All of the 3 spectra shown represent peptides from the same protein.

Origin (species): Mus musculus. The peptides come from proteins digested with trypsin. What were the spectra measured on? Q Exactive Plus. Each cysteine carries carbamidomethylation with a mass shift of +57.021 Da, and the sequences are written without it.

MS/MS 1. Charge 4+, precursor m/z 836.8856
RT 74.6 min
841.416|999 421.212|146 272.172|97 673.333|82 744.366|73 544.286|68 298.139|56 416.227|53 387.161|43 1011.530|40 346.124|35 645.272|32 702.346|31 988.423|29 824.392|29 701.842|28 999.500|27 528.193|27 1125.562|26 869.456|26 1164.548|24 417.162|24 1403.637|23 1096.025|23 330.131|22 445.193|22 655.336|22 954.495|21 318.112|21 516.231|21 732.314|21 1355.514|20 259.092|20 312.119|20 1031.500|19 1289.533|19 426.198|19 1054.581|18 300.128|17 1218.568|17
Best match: VSEEAESQQWDTSKGDQVSQNGLPAEQGSPR
Confidence: almost certain
Ions assigned: 259.092 int. EE, 272.172 y2, 298.139 b3-H2O, 312.119 int. EEA-H2O, 330.131 int. EEA, 346.124 int. SEE, 387.161 int. SQNG, 416.227 y4, 417.162 int. SEEA, 421.212 y8++, 426.198 int. PAEQ, 445.193 b4, 516.231 b5, 544.286 y5, 645.272 b6, 673.333 y6, 732.314 b7, 744.366 y7, 824.392 y8-NH3, 841.416 y8, 954.495 y9, 988.423 b9, 1011.530 y10, 1125.562 y11, 1289.533 b11

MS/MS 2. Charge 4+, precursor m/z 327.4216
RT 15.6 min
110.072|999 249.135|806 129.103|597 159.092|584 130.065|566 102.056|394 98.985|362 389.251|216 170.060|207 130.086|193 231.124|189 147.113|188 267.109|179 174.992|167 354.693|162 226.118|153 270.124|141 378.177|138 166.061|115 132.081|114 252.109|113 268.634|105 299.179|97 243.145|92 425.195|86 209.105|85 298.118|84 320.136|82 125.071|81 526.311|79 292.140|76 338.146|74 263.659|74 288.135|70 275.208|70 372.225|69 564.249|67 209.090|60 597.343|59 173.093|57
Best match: KHEWEAHNKK
Confidence: almost certain
Ions assigned: 102.056 immonium E, 110.072 immonium H, 125.071 b2-NH3++, 129.103 y1-H2O, 130.086 y1-NH3, 147.113 y1, 159.092 immonium W, 209.105 int. AH, 243.145 int. NK, 249.135 b2-NH3, 252.109 int. HN, 263.659 y4++, 267.109 int. HE, 275.208 y2, 299.179 y5++, 320.136 int. EAH-H2O, 338.146 int. EAH, 354.693 y6-H2O++, 372.225 y3-NH3, 378.177 b3-NH3, 389.251 y3, 526.311 y4, 597.343 y5

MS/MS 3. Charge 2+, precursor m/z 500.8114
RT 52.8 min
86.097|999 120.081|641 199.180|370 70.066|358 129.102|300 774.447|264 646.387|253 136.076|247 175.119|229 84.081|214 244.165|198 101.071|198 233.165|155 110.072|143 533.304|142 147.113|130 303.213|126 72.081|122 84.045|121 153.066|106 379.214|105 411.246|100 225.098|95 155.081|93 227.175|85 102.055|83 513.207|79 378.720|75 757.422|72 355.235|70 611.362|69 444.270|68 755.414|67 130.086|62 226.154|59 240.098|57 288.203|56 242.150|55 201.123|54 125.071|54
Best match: LLQLTEKR
Confidence: almost certain
Ions assigned: 84.045 immonium E-H2O, 84.081 immonium K-NH3, 86.097 immonium L/I, 101.071 immonium Q, 102.055 immonium E, 175.119 y1, 199.180 a2, 227.175 b2, 242.150 int. LQ, 303.213 y2, 355.235 b3, 378.720 y6-H2O++, 379.214 y6-NH3++, 444.270 y7++, 533.304 y4, 646.387 y5, 757.422 y6-NH3, 774.447 y6

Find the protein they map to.
Spectrin beta chain, non-erythrocytic 1 (Sptbn1, Q62261).